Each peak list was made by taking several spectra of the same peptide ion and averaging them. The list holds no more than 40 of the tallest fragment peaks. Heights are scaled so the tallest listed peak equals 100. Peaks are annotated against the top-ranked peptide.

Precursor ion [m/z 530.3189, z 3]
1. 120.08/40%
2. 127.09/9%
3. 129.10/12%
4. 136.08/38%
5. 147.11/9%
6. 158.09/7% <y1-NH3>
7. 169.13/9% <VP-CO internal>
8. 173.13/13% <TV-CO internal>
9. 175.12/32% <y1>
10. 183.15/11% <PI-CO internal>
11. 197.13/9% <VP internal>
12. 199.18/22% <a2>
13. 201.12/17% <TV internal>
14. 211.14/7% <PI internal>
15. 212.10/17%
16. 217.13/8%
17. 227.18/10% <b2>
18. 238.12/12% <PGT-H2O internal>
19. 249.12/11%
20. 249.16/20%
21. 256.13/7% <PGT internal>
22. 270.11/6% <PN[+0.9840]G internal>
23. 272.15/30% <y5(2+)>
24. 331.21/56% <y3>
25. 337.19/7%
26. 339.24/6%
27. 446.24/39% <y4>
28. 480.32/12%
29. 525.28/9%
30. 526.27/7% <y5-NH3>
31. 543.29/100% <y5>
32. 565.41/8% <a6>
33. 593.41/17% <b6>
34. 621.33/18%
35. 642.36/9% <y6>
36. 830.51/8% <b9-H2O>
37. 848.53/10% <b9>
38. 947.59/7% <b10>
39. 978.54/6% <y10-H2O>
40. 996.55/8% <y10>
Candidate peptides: {"LLGPIVPGTVVPN[+0.9840]GVR": "99%"}
Formula: C73H125N19O20 | Theoretical neutral mass: 1587.9348 Da | Explained intensity: 68% | Backbone bonds with an ion: 8 of 15 | Source protein: 2-methylcitrate dehydratase (prpD, P77243) | Protein's organism: Escherichia coli

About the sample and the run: Organism of origin: Escherichia coli. The fragments were produced by HCD.